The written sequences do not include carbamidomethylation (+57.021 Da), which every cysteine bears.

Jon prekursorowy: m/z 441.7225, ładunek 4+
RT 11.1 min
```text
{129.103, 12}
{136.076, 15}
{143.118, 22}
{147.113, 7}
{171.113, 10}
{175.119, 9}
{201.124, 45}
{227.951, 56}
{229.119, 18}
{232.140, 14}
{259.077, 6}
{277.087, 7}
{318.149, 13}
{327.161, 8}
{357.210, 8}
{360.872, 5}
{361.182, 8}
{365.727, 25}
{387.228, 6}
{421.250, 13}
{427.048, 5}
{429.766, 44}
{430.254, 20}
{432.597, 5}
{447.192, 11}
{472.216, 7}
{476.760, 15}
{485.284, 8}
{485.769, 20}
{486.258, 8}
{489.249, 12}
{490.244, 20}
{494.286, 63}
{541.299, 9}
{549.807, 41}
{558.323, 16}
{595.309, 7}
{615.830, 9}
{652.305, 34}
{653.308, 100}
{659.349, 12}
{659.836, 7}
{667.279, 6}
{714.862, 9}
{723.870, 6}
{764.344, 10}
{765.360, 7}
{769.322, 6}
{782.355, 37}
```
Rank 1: AVM(+15.99)ESDQEQGRTLRK (confident, 99%)
Formula: C70H122N24O27S
Calculated mass: 1762.8632 Da
Precursor error: -1.3 ppm
Matched intensity: 34%
Backbone bonds with an ion: 8 of 14
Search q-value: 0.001
Precursor neutral mass: 1762.861 Da
Matched peaks:
```text
{129.103, 12} "y1-H2O"
{136.076, 15} "unassigned"
{143.118, 22} "a2"
{147.113, 7} "y1"
{171.113, 10} "b2"
{175.119, 9} "unassigned"
{201.124, 45} "unassigned"
{227.951, 56} "unassigned"
{229.119, 18} "unassigned"
{232.140, 14} "unassigned"
{259.077, 6} "unassigned"
{277.087, 7} "unassigned"
{318.149, 13} "b3"
{327.161, 8} "unassigned"
{357.210, 8} "unassigned"
{360.872, 5} "unassigned"
{361.182, 8} "unassigned"
{365.727, 25} "unassigned"
{387.228, 6} "unassigned"
{421.250, 13} "y7-NH3(2+)"
{427.048, 5} "unassigned"
{429.766, 44} "y7(2+)"
{430.254, 20} "unassigned"
{432.597, 5} "unassigned"
{447.192, 11} "b4"
{472.216, 7} "unassigned"
{476.760, 15} "unassigned"
{485.284, 8} "y8-H2O(2+)"
{485.769, 20} "unassigned"
{486.258, 8} "unassigned"
{489.249, 12} "unassigned"
{490.244, 20} "unassigned"
{494.286, 63} "y8(2+)"
{541.299, 9} "unassigned"
{549.807, 41} "y9-NH3(2+)"
{558.323, 16} "y9(2+)"
{595.309, 7} "unassigned"
{615.830, 9} "y10(2+)"
{652.305, 34} "unassigned"
{653.308, 100} "unassigned"
{659.349, 12} "y11(2+)"
{659.836, 7} "unassigned"
{667.279, 6} "unassigned"
{714.862, 9} "y12-H2O(2+)"
{723.870, 6} "y12(2+)"
{764.344, 10} "unassigned"
{765.360, 7} "unassigned"
{769.322, 6} "unassigned"
{782.355, 37} "unassigned"
```

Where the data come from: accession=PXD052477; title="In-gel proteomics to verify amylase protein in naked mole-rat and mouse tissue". Species listed for the study: Mus musculus and Heterocephalus glaber. Recorded for this sample: extract: in-gel tryptic digest. Cleavage enzyme: trypsin. Instrument: Orbitrap Exploris 480 (fragmentation by HCD).